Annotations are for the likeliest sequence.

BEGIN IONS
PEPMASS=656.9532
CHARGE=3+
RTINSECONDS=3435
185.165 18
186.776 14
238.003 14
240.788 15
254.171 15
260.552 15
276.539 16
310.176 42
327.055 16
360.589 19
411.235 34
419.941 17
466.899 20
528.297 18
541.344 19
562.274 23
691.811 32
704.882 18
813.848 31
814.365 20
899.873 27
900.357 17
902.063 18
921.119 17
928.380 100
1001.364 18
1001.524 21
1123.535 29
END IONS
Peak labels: 310.176 = y2 +YK; 1123.535 = y9; 562.274 = y9++; 691.811 = y12++ +SGD; 813.848 = y14++ +DE; 899.873 = y16++ +GD; 928.380 = y17++ +G
Top candidate: LGGDDESGDGQRDDELYK - 0.90
Modified residues: none; Theoretical neutral mass: 1967.8345 Da; Source protein: ATP-dependent DNA helicase RecG (recG, Q8KC51); Position in protein: 134-151; Taxon: Chlorobaculum tepidum; Observed mass: 1967.838 Da

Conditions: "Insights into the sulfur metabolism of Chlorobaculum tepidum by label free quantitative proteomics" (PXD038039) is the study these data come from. Source organism: Chlorobaculum tepidum TLS. Sample conditions: material: whole cell lysate; time: 20 hours post incubation. Cleavage enzyme: trypsin. The fragments were produced by HCD.